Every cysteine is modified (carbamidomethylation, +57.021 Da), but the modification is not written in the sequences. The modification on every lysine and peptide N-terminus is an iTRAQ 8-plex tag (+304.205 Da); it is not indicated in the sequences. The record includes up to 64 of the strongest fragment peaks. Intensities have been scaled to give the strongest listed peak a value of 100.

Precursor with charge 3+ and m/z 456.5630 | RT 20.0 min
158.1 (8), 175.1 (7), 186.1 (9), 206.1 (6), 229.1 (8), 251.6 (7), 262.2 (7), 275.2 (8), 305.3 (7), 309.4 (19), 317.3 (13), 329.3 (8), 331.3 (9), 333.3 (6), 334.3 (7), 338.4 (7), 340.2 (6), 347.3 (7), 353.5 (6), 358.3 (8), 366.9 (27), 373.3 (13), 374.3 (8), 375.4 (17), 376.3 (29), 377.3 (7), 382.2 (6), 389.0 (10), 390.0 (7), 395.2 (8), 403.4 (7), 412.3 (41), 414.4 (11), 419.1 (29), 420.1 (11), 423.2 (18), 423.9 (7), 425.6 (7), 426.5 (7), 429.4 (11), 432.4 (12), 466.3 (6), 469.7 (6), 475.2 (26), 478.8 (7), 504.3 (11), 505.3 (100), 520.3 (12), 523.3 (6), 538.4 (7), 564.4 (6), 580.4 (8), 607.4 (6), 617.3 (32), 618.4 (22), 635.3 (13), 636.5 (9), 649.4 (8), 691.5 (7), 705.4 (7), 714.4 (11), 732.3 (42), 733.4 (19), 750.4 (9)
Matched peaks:
y1-NH3 158.1
y1 175.1
b4-H2O++ 358.3
b1 376.3
b1 13C 377.3
y3 419.1
y3 13C 420.1
y7-H2O++ 423.2
y7++ 432.4
b6++ 475.2
b2 505.3
y4 520.3
y5 635.3
y6 750.4
Peptide call: AELDDTPM(ox)R [0.99]
Mods: oxidation on M8 | Calculated monoisotopic mass: 1366.6705 Da | Error: -2.5 ppm | Matched intensity: 35% | Bond coverage: 7 of 8 | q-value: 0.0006

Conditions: Material from Rattus rattus was analysed. Sample details: material: INS-1E insulinoma cells; strain: INS-1E. The enzyme used for digestion was trypsin. The mass spectrometer used was LTQ Orbitrap Velos, with CID as the fragmentation method. Low-resolution MS/MS; allow 0.5 m/z on fragment masses.